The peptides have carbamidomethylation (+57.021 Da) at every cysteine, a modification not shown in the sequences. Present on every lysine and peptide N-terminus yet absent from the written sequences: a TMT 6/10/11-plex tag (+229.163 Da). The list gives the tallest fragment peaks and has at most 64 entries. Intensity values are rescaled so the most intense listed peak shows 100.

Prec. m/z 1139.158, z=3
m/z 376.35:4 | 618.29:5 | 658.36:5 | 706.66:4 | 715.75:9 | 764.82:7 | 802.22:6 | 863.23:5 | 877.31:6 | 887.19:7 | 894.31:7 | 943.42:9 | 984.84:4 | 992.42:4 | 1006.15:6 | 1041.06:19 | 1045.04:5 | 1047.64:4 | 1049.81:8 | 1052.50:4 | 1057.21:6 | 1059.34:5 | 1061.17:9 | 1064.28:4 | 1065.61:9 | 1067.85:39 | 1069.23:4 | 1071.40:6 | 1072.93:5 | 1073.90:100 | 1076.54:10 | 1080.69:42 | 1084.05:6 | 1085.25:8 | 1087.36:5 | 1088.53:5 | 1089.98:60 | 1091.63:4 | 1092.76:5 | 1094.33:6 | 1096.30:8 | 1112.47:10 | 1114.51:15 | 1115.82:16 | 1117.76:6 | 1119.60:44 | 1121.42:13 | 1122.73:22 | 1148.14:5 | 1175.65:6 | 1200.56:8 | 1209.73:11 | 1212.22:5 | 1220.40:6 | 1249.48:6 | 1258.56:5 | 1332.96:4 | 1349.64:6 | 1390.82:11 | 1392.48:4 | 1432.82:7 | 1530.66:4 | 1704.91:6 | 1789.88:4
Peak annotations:
ion	m/z
y1	376.35
b4	618.29
b10-H3PO4++	658.36
b11-H3PO4++	715.75
b11++	764.82
b14-H3PO4++	894.31
b14++	943.42
b15-H3PO4++	984.84
y6	992.42
b16-H3PO4++	1049.81
y15++	1059.34
y16++	1115.82
y7	1121.42
b17++	1148.14
b9-H3PO4	1200.56
y18-H3PO4++	1209.73
y18++	1258.56
y9	1349.64
y10-H3PO4	1432.82
y10	1530.66
y13-H3PO4	1789.88
Suggested sequence: TATDS(ph)DERIDDEIDT(ph)EVEETQEEK, probability 0.75 / TAT(ph)DSDERIDDEIDT(ph)EVEETQEEK, probability 0.15 / T(ph)ATDSDERIDDEIDT(ph)EVEETQEEK, probability 0.10
The doubt is over which residue is modified.
Source protein: Zinc finger CCCH domain-containing protein 8 (ZC3H8, Q8N5P1)
Position in protein: 18-41
Neutral mass: 3414.452 Da

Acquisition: The sample analysed here came from Homo sapiens. Recorded for this sample: strain: HEK293T; material: cells; extract: phosphopeptide enrichment (Fe-NTA); fraction: 2. Protein digestion was performed with trypsin. The mass spectrometer used was Orbitrap Fusion Lumos, with CID as the fragmentation method. Low-resolution MS/MS; allow 0.5 m/z on fragment masses.